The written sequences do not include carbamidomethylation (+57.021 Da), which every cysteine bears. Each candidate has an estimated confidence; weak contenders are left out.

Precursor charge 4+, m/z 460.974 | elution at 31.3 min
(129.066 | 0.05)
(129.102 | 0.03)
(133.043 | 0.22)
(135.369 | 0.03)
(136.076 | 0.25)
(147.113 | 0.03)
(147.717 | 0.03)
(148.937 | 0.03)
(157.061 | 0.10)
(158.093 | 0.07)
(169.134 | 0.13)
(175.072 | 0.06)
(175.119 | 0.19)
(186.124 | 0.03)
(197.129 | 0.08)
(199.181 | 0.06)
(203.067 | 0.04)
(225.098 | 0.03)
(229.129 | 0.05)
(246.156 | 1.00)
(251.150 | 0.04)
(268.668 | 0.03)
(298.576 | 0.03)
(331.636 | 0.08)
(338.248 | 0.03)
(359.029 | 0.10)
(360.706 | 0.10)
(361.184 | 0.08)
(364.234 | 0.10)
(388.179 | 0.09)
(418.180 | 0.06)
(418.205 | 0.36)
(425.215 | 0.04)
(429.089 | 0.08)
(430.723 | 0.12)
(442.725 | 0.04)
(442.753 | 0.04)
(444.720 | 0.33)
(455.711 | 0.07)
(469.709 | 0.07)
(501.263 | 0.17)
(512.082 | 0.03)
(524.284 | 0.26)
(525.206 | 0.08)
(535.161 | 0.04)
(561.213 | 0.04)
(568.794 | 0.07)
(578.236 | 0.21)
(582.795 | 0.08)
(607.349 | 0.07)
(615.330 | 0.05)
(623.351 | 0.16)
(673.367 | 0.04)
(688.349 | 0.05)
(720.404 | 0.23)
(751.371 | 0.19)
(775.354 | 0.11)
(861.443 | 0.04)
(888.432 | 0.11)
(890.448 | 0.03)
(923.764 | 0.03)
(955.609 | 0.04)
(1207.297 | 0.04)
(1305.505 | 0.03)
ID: LIHSDNAHIYVCGDAR
Assignment confidence: confident
Other contenders: n/a
Elemental formula: C78H121N25O25S
Calculated mass: 1839.8686 Da
Explained intensity: 56%
Bond coverage: 10 of 15
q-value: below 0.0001
Protein: NADPH--cytochrome P450 reductase (POR, A0A8C4E776)
Location: 622-637
Species: Dicentrarchus labrax
Measured neutral mass: 1839.867 Da
Order not shown by the fragments: L1-H3, S4-A7
Annotation: y1 (175.119), y2 (246.156), y3 (361.184), y4 (418.205), y5 (578.236), b3 (364.234), b7 (751.371), b8 (888.432), b8^2+ (444.720), b9^2+ (501.263), b10^2+ (582.795), y1-NH3 (158.093), y2-NH3 (229.129), y5-NH3 (561.213), a2 (199.181), internal SD-CO (175.072), internal SD (203.067), internal HS (225.098), internal IH (251.150), imm(C(cam)) (133.043), imm(Y) (136.076)

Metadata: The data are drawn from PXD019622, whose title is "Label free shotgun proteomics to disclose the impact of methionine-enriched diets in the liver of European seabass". The sample was prepared from Dicentrarchus labrax. Sample conditions: material: liver; time: 85 days of feeding. The digesting enzyme was trypsin. Acquired on Q Exactive.